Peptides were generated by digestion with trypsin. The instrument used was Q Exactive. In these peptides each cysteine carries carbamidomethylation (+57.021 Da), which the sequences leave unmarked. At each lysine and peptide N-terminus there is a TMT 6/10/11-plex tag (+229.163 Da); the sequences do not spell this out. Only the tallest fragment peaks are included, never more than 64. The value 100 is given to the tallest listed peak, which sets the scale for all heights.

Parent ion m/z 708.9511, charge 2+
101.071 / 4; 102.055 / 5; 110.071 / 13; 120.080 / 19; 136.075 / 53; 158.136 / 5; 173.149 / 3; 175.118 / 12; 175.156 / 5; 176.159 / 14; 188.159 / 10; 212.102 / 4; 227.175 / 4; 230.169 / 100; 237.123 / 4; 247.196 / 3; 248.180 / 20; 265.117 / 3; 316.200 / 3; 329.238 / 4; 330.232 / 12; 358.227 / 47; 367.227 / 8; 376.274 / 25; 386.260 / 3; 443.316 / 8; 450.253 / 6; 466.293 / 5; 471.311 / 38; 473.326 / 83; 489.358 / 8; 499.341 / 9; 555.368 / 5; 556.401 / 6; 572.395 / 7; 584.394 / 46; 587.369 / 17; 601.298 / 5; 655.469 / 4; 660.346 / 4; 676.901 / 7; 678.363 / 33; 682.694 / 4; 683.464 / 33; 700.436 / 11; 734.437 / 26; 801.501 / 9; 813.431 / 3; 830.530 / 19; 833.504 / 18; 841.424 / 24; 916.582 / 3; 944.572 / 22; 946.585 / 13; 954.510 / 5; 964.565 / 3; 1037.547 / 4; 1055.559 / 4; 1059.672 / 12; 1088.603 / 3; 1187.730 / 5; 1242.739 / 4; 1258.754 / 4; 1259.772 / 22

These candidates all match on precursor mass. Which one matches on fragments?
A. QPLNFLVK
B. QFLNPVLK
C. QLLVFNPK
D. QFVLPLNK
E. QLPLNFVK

C, i.e. QLLVFNPK. Counting the matched b and y ions gives 3 for A, 4 for B, 13 for C, 3 for D and 5 for E.

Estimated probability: 99%
Ions assigned:
Imm-Q: 101.071
Imm-F: 120.080
int NP: 212.102
int LL: 227.175
whole tag: 230.169
a1: 330.232
b1: 358.227
y1: 376.274
a2: 443.316
b2: 471.311
y2: 473.326
a3: 556.401
b3: 584.394
y3: 587.369
a4: 655.469
b4: 683.464
prec-NH3(2+): 700.436
y4: 734.437
b5: 830.530
y5: 833.504
a6: 916.582
b6: 944.572
y6: 946.585
y7: 1059.672